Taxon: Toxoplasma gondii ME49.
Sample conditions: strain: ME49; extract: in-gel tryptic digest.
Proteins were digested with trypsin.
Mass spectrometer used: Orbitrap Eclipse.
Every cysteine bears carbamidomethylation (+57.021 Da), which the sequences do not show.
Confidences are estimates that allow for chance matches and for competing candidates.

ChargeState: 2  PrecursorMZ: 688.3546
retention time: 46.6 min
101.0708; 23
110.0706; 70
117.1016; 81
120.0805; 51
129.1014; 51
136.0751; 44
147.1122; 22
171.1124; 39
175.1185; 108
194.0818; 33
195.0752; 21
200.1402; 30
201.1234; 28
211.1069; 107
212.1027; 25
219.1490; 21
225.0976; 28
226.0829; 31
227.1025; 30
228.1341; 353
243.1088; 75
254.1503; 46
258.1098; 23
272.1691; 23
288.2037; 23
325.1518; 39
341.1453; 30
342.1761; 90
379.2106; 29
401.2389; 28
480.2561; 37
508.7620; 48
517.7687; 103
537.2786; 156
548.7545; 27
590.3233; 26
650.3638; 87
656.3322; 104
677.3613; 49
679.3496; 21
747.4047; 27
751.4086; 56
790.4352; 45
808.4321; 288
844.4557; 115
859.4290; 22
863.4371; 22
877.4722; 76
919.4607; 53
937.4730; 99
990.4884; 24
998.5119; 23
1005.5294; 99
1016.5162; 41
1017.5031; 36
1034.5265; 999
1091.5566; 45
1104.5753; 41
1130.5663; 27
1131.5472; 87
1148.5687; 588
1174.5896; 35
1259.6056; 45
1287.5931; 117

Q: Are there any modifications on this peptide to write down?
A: No modification to report.

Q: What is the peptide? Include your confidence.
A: VQNPEGTIGTGFR [0.99]

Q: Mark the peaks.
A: y10 1034.5265, y11 1148.5687, b2 228.1341, y8 808.4321, y5 537.2786, y1 175.1185, b2-NH3 211.1069, y10^2 517.7687, y9 937.4730, b3 342.1761, y6 650.3638, y11-NH3 1131.5472, internal-QN 243.1088, y7 751.4086, y9-H2O 919.4607, F immonium 120.0805, y10-H2O^2 508.7620, y12-NH3 1259.6056, y10-H2O 1016.5162, b3-NH3 325.1518, internal-IG 171.1124, y4 480.2561, y10-NH3 1017.5031, a2 200.1402, internal-PE 227.1025, internal-NPE 341.1453, y3 379.2106, y11-H2O 1130.5663, internal-NP 212.1027, Q immonium 101.0708, prec-H2O^2 679.3496

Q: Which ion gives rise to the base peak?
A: The ion at m/z 1034.5265 is y10, corresponding to the last 10 residues (PEGTIGTGFR), charge 1+.